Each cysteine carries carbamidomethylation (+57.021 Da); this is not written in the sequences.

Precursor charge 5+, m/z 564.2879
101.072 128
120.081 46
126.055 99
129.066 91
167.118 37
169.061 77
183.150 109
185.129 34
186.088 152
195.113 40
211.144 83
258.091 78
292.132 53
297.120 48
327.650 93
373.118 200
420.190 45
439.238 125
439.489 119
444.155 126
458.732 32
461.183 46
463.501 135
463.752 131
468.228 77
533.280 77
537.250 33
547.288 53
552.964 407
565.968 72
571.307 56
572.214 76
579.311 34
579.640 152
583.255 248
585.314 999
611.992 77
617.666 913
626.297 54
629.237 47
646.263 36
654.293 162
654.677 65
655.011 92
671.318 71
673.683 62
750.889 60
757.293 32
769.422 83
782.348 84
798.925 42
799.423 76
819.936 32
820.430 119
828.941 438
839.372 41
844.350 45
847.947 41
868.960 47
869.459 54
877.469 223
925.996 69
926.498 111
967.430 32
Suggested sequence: PLPCDAQGQPPPCNRPGFVTVTRPR 90%
Error: +2.4 ppm
From protein: Mucin-5B (MUC5B, Q9HC84)
Location: 5448-5472
Measured neutral mass: 2816.403 Da
Peaks accounted for: y15^3 at 585.314, y16^3 at 617.666, y14^2 at 828.941, y14^3 at 552.964, b5 at 583.255, y15^2 at 877.469, int PCD at 373.118, b6 at 654.293, int QG at 186.088, imm Q at 101.072, int PCDA at 444.155, y14-NH3^2 at 820.430, y16^2+i at 926.498, a2 at 183.150, b7 at 782.348, b2 at 211.144, int PC at 258.091, b4 at 468.228, int PCDAQ at 572.214, y16^2 at 925.996, y15-NH3^2+i at 869.459, a6 at 626.297, int PCDAQG at 629.237, y15-NH3^2 at 868.960, imm F at 120.081, b8 at 839.372, int PP at 195.113, int PP-CO at 167.118, y14-H2O^2 at 819.936, b9 at 967.430

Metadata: Sample source (organism): Homo sapiens. The sample: material: stimulated saliva; extract: LysC and trypsin digest; method: nano-LC C18 reversed phase, Q Exactive HF, top12 DDA HCD. Proteins were cut into peptides with trypsin. Fragmented using HCD.